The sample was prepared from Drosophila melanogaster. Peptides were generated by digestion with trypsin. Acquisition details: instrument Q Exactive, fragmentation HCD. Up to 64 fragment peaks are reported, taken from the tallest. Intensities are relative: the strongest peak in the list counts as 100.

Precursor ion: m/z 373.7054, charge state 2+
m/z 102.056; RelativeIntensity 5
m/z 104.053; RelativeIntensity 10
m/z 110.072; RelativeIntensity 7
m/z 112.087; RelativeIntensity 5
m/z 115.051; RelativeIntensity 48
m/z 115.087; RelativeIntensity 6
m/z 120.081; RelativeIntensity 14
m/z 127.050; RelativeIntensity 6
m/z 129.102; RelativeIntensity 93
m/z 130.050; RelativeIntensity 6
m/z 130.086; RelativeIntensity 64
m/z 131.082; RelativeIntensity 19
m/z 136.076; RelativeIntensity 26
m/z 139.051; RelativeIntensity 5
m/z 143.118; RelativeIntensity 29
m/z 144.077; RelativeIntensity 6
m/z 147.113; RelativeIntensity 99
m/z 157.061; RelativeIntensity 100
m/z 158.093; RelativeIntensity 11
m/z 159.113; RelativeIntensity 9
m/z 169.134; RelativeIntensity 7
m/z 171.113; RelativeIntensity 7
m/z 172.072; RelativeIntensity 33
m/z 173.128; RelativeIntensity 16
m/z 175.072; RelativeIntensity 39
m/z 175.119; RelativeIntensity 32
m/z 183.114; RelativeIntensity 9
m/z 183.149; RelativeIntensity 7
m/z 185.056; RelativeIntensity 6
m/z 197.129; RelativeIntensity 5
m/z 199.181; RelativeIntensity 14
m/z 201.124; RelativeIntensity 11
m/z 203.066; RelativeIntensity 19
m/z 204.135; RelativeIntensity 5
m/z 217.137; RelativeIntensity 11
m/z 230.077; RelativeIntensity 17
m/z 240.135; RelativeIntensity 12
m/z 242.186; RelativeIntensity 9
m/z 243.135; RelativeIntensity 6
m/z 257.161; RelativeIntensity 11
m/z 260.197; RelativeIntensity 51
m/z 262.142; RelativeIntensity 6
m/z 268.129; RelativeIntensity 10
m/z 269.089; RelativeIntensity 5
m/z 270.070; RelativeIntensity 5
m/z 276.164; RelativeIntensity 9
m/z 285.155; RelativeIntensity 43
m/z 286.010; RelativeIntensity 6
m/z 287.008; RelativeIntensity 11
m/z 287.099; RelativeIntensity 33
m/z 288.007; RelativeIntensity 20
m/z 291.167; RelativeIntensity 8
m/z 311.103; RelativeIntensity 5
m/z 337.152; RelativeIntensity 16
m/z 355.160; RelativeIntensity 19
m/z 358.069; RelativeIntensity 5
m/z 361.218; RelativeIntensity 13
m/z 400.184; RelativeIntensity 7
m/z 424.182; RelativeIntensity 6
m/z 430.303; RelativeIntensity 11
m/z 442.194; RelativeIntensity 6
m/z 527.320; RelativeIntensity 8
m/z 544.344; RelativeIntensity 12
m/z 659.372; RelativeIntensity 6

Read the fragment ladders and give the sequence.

Precursor m/z 373.7054, charge 2+, neutral mass 745.396 Da.

The y series is read from the C-terminus and starts from water plus a proton (19.018):
y1 147.113: +128.095 = K
y2 260.197: +113.084 = L/I
y4 430.303: +170.106 = maybe A + V, or G + L/I; order not shown
y5 544.344: +114.041 = N
y6 659.372: +115.028 = D
MH+ exceeds the last y ion by 87.03, corresponding to S

What the steps support is SDN{170.106}LK; they leave the rest open. Any L could be I.

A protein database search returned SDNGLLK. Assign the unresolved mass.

170.106 = GL (calculated 170.106)
Peptide mass: 745.397 Da (calculated).

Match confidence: high, 98%
Peaks accounted for: 129.102 = y1-H2O, 130.086 = y1-NH3, 147.113 = y1, 175.072 = a2, 185.056 = b2-H2O, 203.066 = b2, 242.186 = y2-H2O, 260.197 = y2, 285.155 = internal-NGL, 287.099 = internal-DNG, 400.184 = internal-DNGL, 430.303 = y4, 527.320 = y5-NH3, 544.344 = y5, 659.372 = y6